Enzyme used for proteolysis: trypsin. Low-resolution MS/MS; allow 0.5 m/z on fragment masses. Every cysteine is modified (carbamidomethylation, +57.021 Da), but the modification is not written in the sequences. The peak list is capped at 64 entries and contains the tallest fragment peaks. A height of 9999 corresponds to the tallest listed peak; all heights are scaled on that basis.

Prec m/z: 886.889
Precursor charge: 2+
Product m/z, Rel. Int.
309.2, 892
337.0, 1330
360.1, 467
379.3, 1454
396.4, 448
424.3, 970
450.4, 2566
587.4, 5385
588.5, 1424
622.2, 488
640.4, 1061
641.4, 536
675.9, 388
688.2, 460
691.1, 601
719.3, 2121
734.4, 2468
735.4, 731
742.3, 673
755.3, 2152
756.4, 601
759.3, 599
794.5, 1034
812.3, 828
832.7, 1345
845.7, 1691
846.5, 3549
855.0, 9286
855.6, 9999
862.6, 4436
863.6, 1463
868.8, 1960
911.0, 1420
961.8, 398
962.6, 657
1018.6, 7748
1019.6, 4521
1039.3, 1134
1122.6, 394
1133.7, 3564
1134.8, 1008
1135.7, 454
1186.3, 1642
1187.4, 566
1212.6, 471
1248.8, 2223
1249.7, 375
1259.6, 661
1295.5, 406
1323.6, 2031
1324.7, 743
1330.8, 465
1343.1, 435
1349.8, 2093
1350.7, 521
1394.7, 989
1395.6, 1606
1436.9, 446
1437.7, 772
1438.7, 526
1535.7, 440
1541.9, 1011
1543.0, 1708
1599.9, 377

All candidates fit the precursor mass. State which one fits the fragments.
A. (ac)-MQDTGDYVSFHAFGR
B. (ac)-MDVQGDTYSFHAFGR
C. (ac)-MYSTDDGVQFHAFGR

Pick C, (ac)-MYSTDDGVQFHAFGR. How many b and y ions does each candidate match? 10 for A, 11 for B and 24 for C.

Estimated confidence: 85%
Identified fragments:
379.3 y3
450.4 y4
587.4 y5
734.4 y6
862.6 y7
961.8 y8
1018.6 y9
1133.7 y10
1248.8 y11
1349.8 y12
1436.9 y13
719.3 y13²⁺
1599.9 y14
337.0 b2
424.3 b3
640.4 b5
755.3 b6
812.3 b7
1039.3 b9
1186.3 b10
1323.6 b11
1394.7 b12
1541.9 b13
622.2 b5-H2O
794.5 b7-H2O
309.2 a2
396.4 a3
588.5 y5 isotope
641.4 b5 isotope
735.4 y6 isotope
756.4 b6 isotope
863.6 y7 isotope
1019.6 y9 isotope
1134.8 y10 isotope
1187.4 b10 isotope
1249.7 y11 isotope
1324.7 b11 isotope
1350.7 y12 isotope